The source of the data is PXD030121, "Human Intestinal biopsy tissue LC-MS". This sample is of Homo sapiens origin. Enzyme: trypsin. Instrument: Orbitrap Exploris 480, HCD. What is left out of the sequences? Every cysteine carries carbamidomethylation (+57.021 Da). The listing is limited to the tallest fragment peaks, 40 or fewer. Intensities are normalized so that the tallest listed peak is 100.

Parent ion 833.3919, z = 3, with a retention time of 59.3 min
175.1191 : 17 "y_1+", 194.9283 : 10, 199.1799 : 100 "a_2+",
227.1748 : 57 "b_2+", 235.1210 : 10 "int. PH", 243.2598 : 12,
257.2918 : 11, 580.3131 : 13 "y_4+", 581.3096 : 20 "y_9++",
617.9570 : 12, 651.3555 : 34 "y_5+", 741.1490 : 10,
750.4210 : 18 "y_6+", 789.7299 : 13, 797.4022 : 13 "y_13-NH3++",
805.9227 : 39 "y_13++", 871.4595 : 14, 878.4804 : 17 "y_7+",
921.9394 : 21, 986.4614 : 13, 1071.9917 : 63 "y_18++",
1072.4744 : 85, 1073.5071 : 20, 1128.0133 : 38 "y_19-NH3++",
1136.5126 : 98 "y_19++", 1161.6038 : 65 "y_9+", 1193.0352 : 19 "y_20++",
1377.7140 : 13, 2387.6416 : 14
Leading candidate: LLEGDECAPHSQPWQVALYER
Assignment confidence: 99%
Mods: only the fixed ones
Theoretical neutral mass: 2497.1696 Da
Share of listed intensity explained: 72%
Protein's organism: Homo sapiens
Measured neutral mass: 2497.154 Da
Residues the ladder does not order: G4-A8, P9-Q12, P13-W14, L18-E20